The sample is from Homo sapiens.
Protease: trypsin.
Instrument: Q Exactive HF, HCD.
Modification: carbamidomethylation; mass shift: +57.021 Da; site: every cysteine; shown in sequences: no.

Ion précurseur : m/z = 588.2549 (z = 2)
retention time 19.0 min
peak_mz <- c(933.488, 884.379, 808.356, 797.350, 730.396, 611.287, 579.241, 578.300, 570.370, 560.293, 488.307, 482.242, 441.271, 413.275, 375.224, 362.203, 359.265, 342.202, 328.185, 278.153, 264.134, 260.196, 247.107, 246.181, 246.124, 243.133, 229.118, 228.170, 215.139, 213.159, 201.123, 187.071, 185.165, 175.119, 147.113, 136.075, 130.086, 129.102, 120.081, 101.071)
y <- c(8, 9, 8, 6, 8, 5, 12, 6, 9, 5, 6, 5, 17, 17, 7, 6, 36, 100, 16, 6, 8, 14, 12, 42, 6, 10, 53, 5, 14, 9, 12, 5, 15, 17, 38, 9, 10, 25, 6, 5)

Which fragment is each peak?
y1+ = 147.113, y2+ = 278.153, y4+ = 482.242, y5+ = 611.287, y7+ = 797.350, y8+ = 884.379, y1-H2O+ = 129.102, y1-NH3+ = 130.086, a1+ = 101.071, a2+ = 264.134, imm(F) = 120.081, imm(Y) = 136.075

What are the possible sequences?
QYSGEEGFMK
Confidence in the match: near certain